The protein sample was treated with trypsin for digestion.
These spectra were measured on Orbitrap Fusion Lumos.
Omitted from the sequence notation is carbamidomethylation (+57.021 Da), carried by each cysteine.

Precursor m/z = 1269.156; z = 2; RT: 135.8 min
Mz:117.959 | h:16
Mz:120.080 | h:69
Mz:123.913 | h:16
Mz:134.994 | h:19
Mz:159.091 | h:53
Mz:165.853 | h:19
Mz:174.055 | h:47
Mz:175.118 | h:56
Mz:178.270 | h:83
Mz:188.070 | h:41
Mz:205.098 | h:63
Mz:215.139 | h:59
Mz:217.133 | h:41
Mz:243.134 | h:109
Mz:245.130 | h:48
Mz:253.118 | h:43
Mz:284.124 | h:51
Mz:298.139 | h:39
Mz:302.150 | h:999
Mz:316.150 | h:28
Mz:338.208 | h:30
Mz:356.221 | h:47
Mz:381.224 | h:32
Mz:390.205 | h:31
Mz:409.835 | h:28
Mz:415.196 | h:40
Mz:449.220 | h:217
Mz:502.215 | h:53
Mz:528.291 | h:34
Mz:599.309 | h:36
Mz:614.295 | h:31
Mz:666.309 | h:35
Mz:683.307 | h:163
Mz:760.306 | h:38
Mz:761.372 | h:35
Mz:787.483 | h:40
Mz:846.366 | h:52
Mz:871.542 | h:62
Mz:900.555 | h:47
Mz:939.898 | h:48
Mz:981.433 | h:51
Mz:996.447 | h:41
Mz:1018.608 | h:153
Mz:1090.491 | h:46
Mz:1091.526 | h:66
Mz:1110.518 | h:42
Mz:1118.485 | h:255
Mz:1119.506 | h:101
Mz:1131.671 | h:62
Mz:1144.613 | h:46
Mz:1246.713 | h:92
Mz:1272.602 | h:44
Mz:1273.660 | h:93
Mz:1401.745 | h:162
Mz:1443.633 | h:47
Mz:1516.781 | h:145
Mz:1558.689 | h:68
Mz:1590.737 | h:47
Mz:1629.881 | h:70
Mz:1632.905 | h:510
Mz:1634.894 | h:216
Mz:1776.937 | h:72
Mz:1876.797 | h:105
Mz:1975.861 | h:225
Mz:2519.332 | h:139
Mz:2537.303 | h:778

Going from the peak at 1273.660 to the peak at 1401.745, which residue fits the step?
The gap is 128.085, which matches lysine (K), residue mass 128.095.

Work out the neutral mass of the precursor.
2536.297 Da = 2 × (m/z − 1.00728).

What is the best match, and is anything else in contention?
EILFEEFIDKEEDILTGIIDR [high, 99%]

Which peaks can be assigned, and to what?
120.080 immonium F, 175.118 y1, 215.139 a2, 243.134 b2, 338.208 b3-H2O, 356.221 b3, 761.372 b6, 787.483 y7, 900.555 y8, 1144.613 y10, 1273.660 y11, 1401.745 y12, 1516.781 y13, 1629.881 y14, 1776.937 y15, 2537.303 precursor